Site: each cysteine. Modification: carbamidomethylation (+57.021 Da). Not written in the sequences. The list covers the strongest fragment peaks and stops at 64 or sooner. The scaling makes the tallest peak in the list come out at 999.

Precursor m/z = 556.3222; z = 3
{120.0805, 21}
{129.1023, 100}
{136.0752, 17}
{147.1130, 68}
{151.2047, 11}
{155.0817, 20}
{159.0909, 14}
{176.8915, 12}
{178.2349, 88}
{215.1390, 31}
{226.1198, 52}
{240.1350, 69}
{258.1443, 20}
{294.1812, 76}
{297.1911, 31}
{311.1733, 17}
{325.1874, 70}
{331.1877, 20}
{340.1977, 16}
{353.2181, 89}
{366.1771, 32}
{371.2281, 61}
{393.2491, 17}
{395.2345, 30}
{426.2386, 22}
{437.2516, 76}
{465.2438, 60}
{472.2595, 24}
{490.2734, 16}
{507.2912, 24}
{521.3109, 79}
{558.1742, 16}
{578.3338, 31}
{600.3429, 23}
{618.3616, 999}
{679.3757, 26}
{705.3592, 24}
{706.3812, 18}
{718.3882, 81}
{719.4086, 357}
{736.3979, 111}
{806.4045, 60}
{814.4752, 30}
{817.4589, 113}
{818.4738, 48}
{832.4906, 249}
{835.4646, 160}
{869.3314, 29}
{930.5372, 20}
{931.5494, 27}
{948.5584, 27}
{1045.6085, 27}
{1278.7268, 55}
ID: EKLPGPGGVLTPGAVFK
Confidence in the match: 99%
PTMs: none
Monoisotopic mass: 1665.9454 Da
Error: -0.4 ppm
Share of listed intensity explained: 85%
Backbone bonds with an ion: 13 of 16
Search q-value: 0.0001
Protein: Saccharopine dehydrogenase-like oxidoreductase (LOC113496382, A0A7E5VSQ4)
Position in protein: 385-401
Protein's organism: Trichoplusia ni
Neutral mass: 1665.945 Da
Residues whose order the peaks leave open: E1-K2, G5-P6, G13-A14
Fragment assignments:
| m/z | ion |
|---|---|
| 618.36 | y6 |
| 719.41 | y7 |
| 832.49 | y8 |
| 835.46 | b9 |
| 817.46 | b9-H2O |
| 736.40 | b8 |
| 129.10 | y1-H2O |
| 353.22 | b3-H2O |
| 718.39 | b8-H2O |
| 521.31 | y5 |
| 294.18 | y2 |
| 325.19 | internal PGAV |
| 240.14 | b2-H2O |
| 147.11 | y1 |
| 371.23 | b3 |
| 465.24 | internal PGPGGV |
| 1278.73 | y14-H2O |
| 226.12 | internal PGA |
| 366.18 | internal PGPGG |
| 215.14 | internal LT |
| 814.48 | y8-H2O |
| 931.55 | y9 |
| 948.56 | b10 |
| 1045.61 | y11 |
| 679.38 | b7 |
| 507.29 | b5-H2O |
| 600.34 | y13^2 |
| 120.08 | immonium F |
| 930.54 | b10-H2O |
| 155.08 | internal PG |
| 331.19 | b7-H2O^2 |
| 258.14 | b2 |
| 311.17 | internal PGGV |
| 393.25 | y3 |
| 340.20 | b7^2 |

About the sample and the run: The study covers Spodoptera frugiperda and Trichoplusia ni. Sample conditions: strain: High Five; material: cells; extract: tryptic peptides, high pH reversed-phase prefractionated; method: MaxQuant Andromeda peak list, HCD FTMS. Protein digestion was performed with trypsin. Charge deconvolution was applied to those fragments whose charge was readable.